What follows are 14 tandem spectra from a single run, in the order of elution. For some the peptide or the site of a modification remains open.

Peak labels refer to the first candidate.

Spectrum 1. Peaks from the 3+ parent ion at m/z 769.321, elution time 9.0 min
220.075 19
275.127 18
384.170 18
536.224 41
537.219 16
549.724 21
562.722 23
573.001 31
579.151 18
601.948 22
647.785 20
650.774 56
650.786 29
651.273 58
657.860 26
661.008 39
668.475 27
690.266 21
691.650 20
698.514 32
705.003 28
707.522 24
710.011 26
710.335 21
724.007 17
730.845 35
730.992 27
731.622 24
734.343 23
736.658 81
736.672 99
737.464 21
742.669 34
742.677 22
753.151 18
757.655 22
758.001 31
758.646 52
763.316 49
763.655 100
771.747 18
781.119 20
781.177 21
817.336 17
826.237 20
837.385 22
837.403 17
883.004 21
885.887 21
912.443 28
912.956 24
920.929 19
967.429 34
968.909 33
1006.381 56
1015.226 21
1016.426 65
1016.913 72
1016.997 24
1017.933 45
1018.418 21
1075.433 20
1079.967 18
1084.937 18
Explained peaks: 562.722 y8(2+), 885.887 y15(2+), 1016.426 y18(2+) +SSS, 1084.937 y19(2+) +H, 275.127 b2 +HH, 536.224 b5 +SSS, 967.429 y18-H3PO4(2+), 968.909 b18-H3PO4(2+), 736.658 prec-H3PO4(3+), 763.316 prec-H2O(3+), 763.655 prec-NH3(3+)
Candidates:
* HHSSSSQSGSSIQRHS(ph)PS(ph)PR, 25%
* HHSSSSQS(ph)GSSIQRHSPS(ph)PR, 10%
* HHSSSS(ph)QSGSSIQRHSPS(ph)PR, 5%
* HHSSS(ph)SQSGSSIQRHSPS(ph)PR, 5%

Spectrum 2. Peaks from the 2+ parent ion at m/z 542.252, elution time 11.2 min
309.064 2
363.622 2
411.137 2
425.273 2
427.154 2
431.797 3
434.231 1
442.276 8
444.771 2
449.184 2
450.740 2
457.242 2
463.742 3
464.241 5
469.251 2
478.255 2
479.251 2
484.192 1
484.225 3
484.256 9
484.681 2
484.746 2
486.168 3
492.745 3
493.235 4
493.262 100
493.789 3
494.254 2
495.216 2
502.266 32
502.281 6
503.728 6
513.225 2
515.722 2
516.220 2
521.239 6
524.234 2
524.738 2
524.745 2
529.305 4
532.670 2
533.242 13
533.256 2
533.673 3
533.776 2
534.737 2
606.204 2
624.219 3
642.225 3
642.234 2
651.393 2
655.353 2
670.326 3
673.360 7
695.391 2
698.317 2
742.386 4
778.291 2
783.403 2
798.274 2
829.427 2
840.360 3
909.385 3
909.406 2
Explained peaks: 442.276 y4, 529.305 y5 +S, 673.360 y7 +GS, 840.360 y8 +S(ph), 411.137 b3 +SRS(ph), 642.225 b6 +GSS, 909.385 b9 +PGL, 655.353 y7-H2O, 742.386 y8-H3PO4, 624.219 b6-H2O, 698.317 b8-H3PO4, 778.291 b8-H2O, 493.262 prec-H3PO4(2+), 533.242 prec-H2O(2+)
Candidates:
* SRS(ph)GSSPGLR, 95%
Formula: C39H71N16O18P
Order taken from the database: S1-R2, G4-S5, P7-L9

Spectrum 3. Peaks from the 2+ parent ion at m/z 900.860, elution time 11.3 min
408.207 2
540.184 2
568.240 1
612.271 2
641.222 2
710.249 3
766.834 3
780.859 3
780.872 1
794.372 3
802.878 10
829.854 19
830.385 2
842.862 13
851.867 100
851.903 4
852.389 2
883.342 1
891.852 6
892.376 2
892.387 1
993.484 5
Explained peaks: 408.207 y4, 993.484 y11, 766.834 y15(2+), 540.184 b4, 641.222 b5 +T, 710.249 b6-H3PO4, 851.867 prec-H3PO4(2+), 891.852 prec-H2O(2+)
Candidates:
* TS(ph)RDTS(ph)PSSGSAVSSSK, 65%
* T(ph)SRDTS(ph)PSSGSAVSSSK, 15%

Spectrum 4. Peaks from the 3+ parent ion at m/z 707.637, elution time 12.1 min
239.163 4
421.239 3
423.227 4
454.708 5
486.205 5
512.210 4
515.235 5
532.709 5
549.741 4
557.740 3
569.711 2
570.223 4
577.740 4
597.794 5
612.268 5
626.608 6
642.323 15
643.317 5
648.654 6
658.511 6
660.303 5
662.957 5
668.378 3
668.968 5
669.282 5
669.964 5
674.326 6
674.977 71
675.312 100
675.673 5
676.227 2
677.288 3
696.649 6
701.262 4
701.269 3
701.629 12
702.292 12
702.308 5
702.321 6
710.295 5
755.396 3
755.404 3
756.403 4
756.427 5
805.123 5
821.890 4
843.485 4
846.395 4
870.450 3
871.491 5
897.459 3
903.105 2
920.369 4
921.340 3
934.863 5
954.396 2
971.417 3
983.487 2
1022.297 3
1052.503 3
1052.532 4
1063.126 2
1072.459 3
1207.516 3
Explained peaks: 421.239 y3 +HHK, 971.417 y8, 486.205 y8(2+), 569.711 y9(2+) +S(ph), 642.323 b6, 755.404 b7 +L, 983.487 b9 +NN, 954.396 y8-NH3, 577.740 y10-H3PO4(2+), 423.227 b4-NH3, 1052.503 b10-H3PO4, 710.295 b13-NH3(2+), 674.977 prec-H3PO4(3+), 701.629 prec-H2O(3+), 675.312 prec-H3PO4(3+) 13C
Candidates:
* VRPSSDLNNS(ph)TGQS(ph)PHHK, 80%
* VRPSSDLNNS(ph)T(ph)GQSPHHK, 5%

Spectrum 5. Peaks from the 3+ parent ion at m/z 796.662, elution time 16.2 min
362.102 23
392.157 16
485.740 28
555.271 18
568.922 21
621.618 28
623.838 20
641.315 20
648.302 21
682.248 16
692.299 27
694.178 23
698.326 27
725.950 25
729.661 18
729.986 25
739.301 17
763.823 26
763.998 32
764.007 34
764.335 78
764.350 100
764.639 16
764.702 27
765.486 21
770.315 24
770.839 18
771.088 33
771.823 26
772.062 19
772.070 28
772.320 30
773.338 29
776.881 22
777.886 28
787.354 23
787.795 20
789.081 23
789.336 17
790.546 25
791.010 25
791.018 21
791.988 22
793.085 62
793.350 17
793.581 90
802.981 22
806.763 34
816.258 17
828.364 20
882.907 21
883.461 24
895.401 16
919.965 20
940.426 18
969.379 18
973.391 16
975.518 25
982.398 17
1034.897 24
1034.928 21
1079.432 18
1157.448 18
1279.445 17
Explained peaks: 895.401 y8, 555.271 y10(2+) +TL, 776.881 y14(2+), 882.907 y16(2+) +PD, 940.426 y17(2+) +D, 1279.445 b11, 764.335 y7-NH3, 1079.432 y19-H2O(2+), 682.248 b12-NH3(2+), 764.007 prec-H3PO4(3+)
Candidates:
* (pyro)-QTES(ph)DPDADRTTLNHADHSSK, 55%
* (pyro)-QT(ph)ESDPDADRTTLNHADHSSK, 35%

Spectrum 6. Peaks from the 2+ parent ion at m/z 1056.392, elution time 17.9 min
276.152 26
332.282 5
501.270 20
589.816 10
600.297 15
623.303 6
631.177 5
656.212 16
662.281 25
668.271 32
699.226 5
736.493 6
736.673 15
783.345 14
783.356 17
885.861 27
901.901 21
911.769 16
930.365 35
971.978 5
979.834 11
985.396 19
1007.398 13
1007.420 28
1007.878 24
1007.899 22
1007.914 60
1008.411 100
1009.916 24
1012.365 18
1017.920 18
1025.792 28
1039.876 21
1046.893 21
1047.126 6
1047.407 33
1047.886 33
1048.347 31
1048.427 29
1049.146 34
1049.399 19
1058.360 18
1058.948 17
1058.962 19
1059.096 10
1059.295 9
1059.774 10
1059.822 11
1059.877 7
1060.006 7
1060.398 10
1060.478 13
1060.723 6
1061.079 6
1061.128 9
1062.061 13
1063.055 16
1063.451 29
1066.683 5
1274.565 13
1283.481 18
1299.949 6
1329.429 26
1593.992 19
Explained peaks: 276.152 y2 +EK, 623.303 y5 +PYS, 783.345 y6 +C(cam), 985.396 y8 +SD, 501.270 b5, 668.271 b6 +S(ph), 1012.365 b9 +DND, 1329.429 b12 +DSD, 656.212 b12-H2O(2+), 1007.398 prec-H3PO4(2+), 1047.886 prec-NH3(2+), 1007.899 prec-H3PO4(2+) 13C
Candidates:
* KGSLDS(ph)DNDDSDC(cam)PYSEK, 85%
Formula: C80H123N22O41PS
Order taken from the database: K1-D5, D7-D9, S11-D12, P14-S16, E17-K18

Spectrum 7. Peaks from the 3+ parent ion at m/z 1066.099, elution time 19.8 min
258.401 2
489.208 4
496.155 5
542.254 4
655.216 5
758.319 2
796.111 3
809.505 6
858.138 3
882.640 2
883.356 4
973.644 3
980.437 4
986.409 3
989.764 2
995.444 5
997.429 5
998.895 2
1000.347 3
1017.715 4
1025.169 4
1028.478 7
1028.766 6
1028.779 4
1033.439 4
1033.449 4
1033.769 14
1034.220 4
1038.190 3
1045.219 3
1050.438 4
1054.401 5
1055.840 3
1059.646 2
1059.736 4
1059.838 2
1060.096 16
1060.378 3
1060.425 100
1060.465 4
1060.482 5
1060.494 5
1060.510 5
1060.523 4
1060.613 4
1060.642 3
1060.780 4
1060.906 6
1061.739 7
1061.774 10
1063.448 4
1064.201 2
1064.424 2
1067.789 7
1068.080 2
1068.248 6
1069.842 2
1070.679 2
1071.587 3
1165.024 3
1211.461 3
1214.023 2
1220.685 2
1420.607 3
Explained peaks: 542.254 y4, 758.319 y6 +TD, 1050.438 y17(2+), 1214.023 y20(2+) +VEV, 655.216 b6, 1165.024 y20-H3PO4(2+), 1211.461 b21-NH3(2+), 1033.439 prec-H3PO4(3+), 1060.096 prec-H2O(3+), 1060.425 prec-NH3(3+)
Candidates:
* QS(ph)NASSDVEVEEKETSVS(ph)KEDTDHEEK, 20%
* QS(ph)NASSDVEVEEKETS(ph)VSKEDTDHEEK, 10%
* QSNAS(ph)SDVEVEEKETSVS(ph)KEDTDHEEK, 5%

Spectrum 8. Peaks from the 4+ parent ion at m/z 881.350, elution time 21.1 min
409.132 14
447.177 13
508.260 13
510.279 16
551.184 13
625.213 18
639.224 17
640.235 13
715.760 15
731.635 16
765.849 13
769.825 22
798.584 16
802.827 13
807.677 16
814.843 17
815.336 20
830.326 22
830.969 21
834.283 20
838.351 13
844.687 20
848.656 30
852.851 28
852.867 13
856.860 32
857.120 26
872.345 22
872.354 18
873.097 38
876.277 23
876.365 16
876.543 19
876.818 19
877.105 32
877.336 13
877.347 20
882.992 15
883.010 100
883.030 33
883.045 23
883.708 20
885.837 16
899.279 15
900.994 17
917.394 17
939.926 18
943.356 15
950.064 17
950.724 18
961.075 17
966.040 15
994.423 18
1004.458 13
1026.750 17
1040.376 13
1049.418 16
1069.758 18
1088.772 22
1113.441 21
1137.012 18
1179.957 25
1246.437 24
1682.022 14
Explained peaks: 508.260 y9(2+), 939.926 y16(2+), 1004.458 y17(2+) +E, 950.064 y24(3+), 1026.750 y26(3+) +TE, 1069.758 y27(3+) +E, 899.279 b8, 856.860 prec-H3PO4(4+), 877.105 prec-NH3(4+)
Candidates:
* EGEETEGS(ph)EEDDKENDKTEEM(ox)PNDSVLENK, 30%
* EGEET(ph)EGSEEDDKENDKTEEM(ox)PNDSVLENK, 25%

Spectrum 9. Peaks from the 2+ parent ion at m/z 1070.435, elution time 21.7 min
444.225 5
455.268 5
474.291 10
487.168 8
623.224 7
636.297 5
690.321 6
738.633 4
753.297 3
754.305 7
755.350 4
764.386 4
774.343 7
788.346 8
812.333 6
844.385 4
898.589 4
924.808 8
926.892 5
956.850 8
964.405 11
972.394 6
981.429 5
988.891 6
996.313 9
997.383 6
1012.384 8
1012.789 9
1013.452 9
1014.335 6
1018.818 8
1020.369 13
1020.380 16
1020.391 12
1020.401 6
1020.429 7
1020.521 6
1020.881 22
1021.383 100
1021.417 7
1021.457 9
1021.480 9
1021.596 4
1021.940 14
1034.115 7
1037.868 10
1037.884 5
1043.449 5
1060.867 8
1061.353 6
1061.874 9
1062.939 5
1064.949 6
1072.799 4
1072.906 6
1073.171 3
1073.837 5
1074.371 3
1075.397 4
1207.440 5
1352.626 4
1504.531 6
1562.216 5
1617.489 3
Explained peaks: 474.291 y4, 444.225 b4, 623.224 b11(2+), 997.383 b17(2+), 774.343 b8-H3PO4, 1021.457 prec-H3PO4(2+)
Candidates:
* RTADSSSS(ph)EDEEEYVVEK, 35%
* RTADS(ph)SSSEDEEEYVVEK, 20%
* RTADSSS(ph)SEDEEEYVVEK, 15%
* RTADSS(ph)SSEDEEEYVVEK, 15%

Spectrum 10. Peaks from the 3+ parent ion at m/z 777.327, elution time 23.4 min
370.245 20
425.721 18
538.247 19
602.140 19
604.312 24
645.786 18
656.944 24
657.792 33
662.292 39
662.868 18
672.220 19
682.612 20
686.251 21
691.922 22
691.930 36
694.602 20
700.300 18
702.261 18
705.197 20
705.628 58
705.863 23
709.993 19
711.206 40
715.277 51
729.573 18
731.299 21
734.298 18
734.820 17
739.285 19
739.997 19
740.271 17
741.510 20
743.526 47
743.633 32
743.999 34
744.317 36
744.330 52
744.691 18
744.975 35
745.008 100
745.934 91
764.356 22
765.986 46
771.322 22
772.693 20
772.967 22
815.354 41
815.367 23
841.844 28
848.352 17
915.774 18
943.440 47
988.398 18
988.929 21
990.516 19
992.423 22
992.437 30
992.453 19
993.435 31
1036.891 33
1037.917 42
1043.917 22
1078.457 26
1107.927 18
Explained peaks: 815.354 y14(2+), 992.437 y17(2+) +PEQ, 700.300 y18(3+) +D, 1078.457 y19(2+) +G, 841.844 b15(2+), 645.786 y12-H3PO4(2+), 686.251 y12-NH3(2+), 943.440 y17-H3PO4(2+), 771.322 prec-H2O(3+)
Candidates:
* SSGDPEQIKEDSLS(ph)EESADAR, 45%
* SSGDPEQIKEDS(ph)LSEESADAR, 30%
* SSGDPEQIKEDSLSEES(ph)ADAR, 15%

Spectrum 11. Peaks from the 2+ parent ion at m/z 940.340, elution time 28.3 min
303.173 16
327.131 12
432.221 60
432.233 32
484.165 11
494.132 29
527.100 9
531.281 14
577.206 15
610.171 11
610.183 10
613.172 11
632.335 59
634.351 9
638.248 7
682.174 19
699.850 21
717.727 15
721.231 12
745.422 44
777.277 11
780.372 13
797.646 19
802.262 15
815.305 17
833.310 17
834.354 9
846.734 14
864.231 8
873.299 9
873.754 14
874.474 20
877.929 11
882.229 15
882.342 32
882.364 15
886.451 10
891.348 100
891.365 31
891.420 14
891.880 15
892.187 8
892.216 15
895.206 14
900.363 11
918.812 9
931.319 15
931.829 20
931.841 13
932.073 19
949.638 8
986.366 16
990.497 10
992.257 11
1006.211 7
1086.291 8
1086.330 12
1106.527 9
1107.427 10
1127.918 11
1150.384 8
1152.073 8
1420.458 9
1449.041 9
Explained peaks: 303.173 y2 +QR, 432.221 y3 +E, 531.281 y4 +V, 632.335 y5 +T, 745.422 y6 +L, 874.474 y7 +E, 777.277 y12(2+), 327.131 b2 +YY, 494.132 b3 +S(ph), 1006.211 b7, 891.348 prec-H3PO4(2+), 931.319 prec-H2O(2+), 931.829 prec-NH3(2+), 527.100 internal S(ph)DDE
Candidates:
* YYS(ph)DS(ph)DDELTVEQR, 80%
* Y(ph)YSDS(ph)DDELTVEQR, 10%

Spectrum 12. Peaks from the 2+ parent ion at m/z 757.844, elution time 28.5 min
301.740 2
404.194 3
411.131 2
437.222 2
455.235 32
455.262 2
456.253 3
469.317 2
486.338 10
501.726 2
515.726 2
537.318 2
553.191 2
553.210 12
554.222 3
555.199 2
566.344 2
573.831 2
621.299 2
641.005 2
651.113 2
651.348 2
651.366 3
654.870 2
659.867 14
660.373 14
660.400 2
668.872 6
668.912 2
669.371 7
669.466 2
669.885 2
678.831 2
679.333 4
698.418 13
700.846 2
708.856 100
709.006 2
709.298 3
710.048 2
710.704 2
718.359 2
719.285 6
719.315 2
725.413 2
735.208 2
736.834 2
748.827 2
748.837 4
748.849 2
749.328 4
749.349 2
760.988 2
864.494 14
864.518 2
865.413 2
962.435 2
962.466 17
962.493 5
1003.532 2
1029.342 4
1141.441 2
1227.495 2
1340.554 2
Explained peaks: 486.338 y4, 698.418 y6 +PD, 865.413 y7 +S(ph), 962.466 y8 +P, 553.210 b4, 1029.342 b8, 1340.554 b11 +VVL, 864.494 y8-H3PO4, 455.235 b4-H3PO4, 719.285 b6-H3PO4, 708.856 prec-H3PO4(2+), 748.837 prec-H2O(2+), 749.328 prec-NH3(2+)
Candidates:
* SRQT(ph)PS(ph)PDVVLR, 65%
* S(ph)RQTPS(ph)PDVVLR, 30%

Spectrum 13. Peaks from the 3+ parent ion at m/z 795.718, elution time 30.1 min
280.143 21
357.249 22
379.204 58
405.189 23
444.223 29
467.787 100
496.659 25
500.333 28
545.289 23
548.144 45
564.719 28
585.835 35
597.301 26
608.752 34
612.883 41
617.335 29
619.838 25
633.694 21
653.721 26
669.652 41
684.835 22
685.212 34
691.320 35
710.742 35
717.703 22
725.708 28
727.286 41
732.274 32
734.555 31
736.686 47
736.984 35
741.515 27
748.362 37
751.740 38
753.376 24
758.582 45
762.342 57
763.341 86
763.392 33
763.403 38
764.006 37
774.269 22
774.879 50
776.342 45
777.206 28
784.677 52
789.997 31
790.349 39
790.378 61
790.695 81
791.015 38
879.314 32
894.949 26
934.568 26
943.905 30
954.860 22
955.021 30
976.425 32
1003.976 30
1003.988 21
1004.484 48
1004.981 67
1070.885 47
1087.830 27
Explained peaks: 790.378 y13(2+), 1003.976 y17(2+), 280.143 b3 +AAH, 379.204 b4 +V, 943.905 b17(2+), 545.289 y9-NH3(2+), 1004.484 y17(2+) 13C, 1004.981 y17(2+) 13C2
Candidates:
* AAHVPENSDTEQDVLT(ph)VKPVR, 55%

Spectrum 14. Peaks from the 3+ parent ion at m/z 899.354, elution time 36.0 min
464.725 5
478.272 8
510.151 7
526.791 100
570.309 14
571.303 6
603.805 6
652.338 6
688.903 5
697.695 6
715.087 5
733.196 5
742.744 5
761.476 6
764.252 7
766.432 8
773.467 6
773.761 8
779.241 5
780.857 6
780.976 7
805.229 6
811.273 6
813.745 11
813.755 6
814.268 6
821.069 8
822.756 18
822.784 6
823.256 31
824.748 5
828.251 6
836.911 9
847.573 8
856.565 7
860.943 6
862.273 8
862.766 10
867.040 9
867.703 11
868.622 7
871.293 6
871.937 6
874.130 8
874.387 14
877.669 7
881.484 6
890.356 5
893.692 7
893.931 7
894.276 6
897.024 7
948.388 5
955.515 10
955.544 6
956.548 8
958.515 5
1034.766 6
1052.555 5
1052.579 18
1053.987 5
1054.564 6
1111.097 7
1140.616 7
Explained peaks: 955.515 y9, 478.272 y9(2+), 1052.579 y10 +P, 526.791 y10(2+), 570.309 y11(2+) +S, 510.151 b8(2+), 697.695 b11(2+) +MED, 779.241 b12(2+) +Y, 822.756 b13(2+) +S, 871.293 b14(2+) +P, 773.761 b13-H3PO4(2+), 813.745 b13-H2O(2+), 862.273 b14-H2O(2+), 862.766 b14-NH3(2+), 893.692 prec-NH3(3+), 823.256 b13(2+) 13C
Candidates:
* NRS(ph)PS(ph)DSDMEDYSPPPSLSEVAR, 20%
* NRS(ph)PSDS(ph)DMEDYSPPPSLSEVAR, 20%
* NRSPS(ph)DS(ph)DMEDYSPPPSLSEVAR, 10%

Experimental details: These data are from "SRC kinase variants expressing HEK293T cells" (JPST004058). In terms of species, the sample is from Homo sapiens. The proteins underwent trypsin digestion.